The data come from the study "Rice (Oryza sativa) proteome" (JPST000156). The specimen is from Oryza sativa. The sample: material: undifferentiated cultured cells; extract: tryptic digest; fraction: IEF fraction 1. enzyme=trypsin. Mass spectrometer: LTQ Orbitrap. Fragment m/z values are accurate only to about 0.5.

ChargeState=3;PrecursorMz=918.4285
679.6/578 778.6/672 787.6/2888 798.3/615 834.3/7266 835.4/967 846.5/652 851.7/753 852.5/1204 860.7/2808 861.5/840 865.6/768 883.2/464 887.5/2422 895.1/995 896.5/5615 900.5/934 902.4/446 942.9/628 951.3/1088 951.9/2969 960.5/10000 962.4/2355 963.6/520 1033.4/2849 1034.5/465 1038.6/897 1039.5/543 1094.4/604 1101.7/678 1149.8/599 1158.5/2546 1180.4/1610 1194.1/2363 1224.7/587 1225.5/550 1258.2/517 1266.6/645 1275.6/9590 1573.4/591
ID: GEIVSNHDELMSNFFAQPDALAYGK
Match probability: 90%
Mods: none
Elemental formula: C122H181N31O40S
Error: -6.0 ppm
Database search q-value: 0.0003
Precursor neutral mass: 2752.264 Da
Fragment assignments: [(787.6, "b14(2+)"), (834.3, "y8"), (835.4, "y8 iso1"), (852.5, "b8 or b15-NH3(2+)"), (860.7, "b15(2+)"), (896.5, "b16(2+)"), (951.3, "y17(2+) or b17-H2O(2+)"), (960.5, "b17(2+)"), (962.4, "y9"), (963.6, "y9 iso1"), (1033.4, "y10"), (1034.5, "y10 iso1"), (1094.4, "b10"), (1158.5, "b21(2+)"), (1180.4, "y11"), (1194.1, "b22(2+)"), (1266.6, "b23-H2O(2+)"), (1275.6, "b23(2+)"), (1573.4, "b14")]